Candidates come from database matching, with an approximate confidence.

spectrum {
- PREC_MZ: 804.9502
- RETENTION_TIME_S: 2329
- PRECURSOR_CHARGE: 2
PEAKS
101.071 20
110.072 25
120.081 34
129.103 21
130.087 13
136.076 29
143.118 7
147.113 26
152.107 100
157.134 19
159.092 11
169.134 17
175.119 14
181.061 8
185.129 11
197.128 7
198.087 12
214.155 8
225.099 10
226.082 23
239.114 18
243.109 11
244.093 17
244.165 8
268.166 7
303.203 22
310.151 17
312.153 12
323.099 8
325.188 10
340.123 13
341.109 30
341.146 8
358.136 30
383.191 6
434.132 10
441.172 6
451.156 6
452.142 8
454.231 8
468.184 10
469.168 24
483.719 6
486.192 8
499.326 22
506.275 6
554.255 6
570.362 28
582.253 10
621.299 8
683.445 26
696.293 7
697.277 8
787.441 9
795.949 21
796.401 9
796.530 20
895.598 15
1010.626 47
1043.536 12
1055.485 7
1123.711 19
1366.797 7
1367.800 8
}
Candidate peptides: {"QNDQIDVLLAK(cr)GVK": "99%"}
Mods: crotonylation on K11 | Precursor mass error: -1.5 ppm | Precursor neutral mass: 1607.886 Da | Stretches of unproven order: Q1-N2, G12-V13
Peak labels:
101.071,a1+
129.103,y1-H2O+
130.087,y1-NH3+
147.113,y1+
157.134,internal LA-CO
185.129,internal LA
225.099,b2-H2O+
226.082,b2-NH3+
243.109,b2+
244.093,internal DQ
268.166,internal AK(cr)
303.203,y3+
325.188,internal AK(cr)G
340.123,b3-H2O+
341.109,b3-NH3+
358.136,b3+
468.184,b4-H2O+
469.168,b4-NH3+
486.192,b4+
499.326,y4+
570.362,y5+
582.253,b5-NH3+
683.445,y6+
696.293,b6-H2O+
697.277,b6-NH3+
795.949,p-H2O++
796.530,y7+
895.598,y8+
1010.626,y9+
1123.711,y10+
1366.797,y12+
1367.800,y12+ iso1

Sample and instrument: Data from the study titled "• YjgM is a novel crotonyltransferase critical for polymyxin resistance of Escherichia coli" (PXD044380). Material from Escherichia coli was analysed. The sample: material: whole-cell protein; genotype: wild type; extract: crotonyl-lysine peptide enrichment. The proteins were cleaved with trypsin. The instrument was Q Exactive, and the fragmentation method was HCD.